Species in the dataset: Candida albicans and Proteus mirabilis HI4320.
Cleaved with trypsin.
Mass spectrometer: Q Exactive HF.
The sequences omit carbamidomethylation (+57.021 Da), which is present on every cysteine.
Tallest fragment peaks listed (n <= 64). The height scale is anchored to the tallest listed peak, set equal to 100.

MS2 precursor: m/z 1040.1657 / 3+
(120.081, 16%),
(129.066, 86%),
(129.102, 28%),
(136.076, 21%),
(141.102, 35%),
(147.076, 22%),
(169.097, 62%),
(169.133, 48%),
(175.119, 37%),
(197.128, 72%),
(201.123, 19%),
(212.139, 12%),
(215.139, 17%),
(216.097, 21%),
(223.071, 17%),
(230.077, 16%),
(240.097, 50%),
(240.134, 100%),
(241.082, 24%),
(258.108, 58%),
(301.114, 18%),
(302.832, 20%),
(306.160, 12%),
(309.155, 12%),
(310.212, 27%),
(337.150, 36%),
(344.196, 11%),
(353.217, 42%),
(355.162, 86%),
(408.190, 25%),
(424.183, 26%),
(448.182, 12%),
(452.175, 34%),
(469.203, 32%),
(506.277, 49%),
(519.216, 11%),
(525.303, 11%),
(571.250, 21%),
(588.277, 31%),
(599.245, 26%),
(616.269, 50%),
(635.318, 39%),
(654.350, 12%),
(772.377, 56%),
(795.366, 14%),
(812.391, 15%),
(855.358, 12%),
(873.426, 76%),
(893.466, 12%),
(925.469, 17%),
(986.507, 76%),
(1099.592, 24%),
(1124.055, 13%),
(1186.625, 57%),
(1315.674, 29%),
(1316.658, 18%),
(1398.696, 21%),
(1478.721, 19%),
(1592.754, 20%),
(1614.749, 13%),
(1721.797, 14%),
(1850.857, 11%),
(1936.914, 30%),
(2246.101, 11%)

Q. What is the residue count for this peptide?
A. 27 residues long.

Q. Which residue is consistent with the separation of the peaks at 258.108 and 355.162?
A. The gap amounts to 97.054; the matching residue is proline (P) at residue mass 97.053.

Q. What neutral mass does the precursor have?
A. (m/z − 1.00728) × 3 = 3117.475 Da.

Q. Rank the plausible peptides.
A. EQPAADNFPVISQENYESILTHESLMR
P(correct): 0.99

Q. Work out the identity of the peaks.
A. 240.13 = internal PAA, 355.16 = b3, 986.51 = y8, 873.43 = y7, 197.13 = internal PV, 169.10 = internal PA, 258.11 = b2, 1186.63 = y10, 772.38 = y6, 240.10 = b2-H2O, 616.27 = internal PAADNF, 506.28 = y4, 169.13 = internal PV-CO, 635.32 = y5, 175.12 = y1, 337.15 = b3-H2O, 141.10 = internal PA-CO, 469.20 = internal PAADN, 1936.91 = y16, 1315.67 = y11, 310.21 = internal PVI, 408.19 = b4-H2O, 241.08 = b2-NH3, 1099.59 = y9, 216.10 = internal SQ, 136.08 = imm Y, 201.12 = internal IS, 1478.72 = y12, 301.11 = internal ADN, 215.14 = internal LT, 230.08 = internal DN, 120.08 = imm F, 1721.80 = y14, 654.35 = internal PVISQE, 309.16 = y5-H2O^2, 448.18 = internal ADNF, 306.16 = y2, 855.36 = b8-H2O, 525.30 = internal PVISQ, 344.20 = internal FPV

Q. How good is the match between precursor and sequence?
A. That is an error of +1.3 ppm, since the calculated m/z is 1040.1644.

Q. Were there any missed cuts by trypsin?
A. Missed cleavages: none.

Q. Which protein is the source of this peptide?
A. DNA polymerase I (polA, B4EZ66, Proteus mirabilis), residues 318 to 344.

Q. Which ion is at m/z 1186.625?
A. m/z 1186.625 corresponds to y10, i.e. the last 10 residues (SILTHESLMR), charge 1+.